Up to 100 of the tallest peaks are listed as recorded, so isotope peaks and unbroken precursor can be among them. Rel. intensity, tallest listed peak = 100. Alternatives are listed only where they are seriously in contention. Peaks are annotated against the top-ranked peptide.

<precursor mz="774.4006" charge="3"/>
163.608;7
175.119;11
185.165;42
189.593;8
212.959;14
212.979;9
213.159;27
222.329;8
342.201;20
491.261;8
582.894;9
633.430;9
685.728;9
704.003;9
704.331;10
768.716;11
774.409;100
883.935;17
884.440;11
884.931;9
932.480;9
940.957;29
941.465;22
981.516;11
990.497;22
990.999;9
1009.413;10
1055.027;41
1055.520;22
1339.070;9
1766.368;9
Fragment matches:
ion	m/z
y(1) +R	175.119
y(8)	981.516
y(8)++	491.261
y(15)++	883.935
y(16)++ +N	940.957
y(17)++ +V	990.497
y(18)++ +E	1055.027
b(2) +LV	213.159
b(3) +E	342.201
a(2)	185.165
precursor-NH3+++	768.716
y(15)++ isotope	884.440
y(16)++ isotope	941.465
y(17)++ isotope	990.999
y(18)++ isotope	1055.520
What it could be:
#1 LVEVNGENVEKETHQQVVNR, strong, 90%
Modified residues: none | Elemental formula: C97H161N31O35 | Monoisotopic mass: 2320.1771 Da | Precursor mass error: +1.2 ppm | Share of listed intensity explained: 56% | Bonds covered: 6 of 19 | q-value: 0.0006 | From protein: Na(+)/H(+) exchange regulatory cofactor NHE-RF1 (NHERF1, Q3SZK8) | Order taken from the database: L1-V2, G6-E12, T13-N19

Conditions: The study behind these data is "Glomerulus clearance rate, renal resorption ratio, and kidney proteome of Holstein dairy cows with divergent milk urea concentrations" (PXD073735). Sample organism: Bos taurus. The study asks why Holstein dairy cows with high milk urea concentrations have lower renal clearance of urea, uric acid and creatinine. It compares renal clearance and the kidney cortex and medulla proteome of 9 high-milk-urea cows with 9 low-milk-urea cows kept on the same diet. Recorded for this sample: strain: German Holstein; material: kidney cortex and medulla; medium: total mixed ration, 15% crude protein. Proteins were subjected to digestion with trypsin. Data were collected on Q Exactive HF.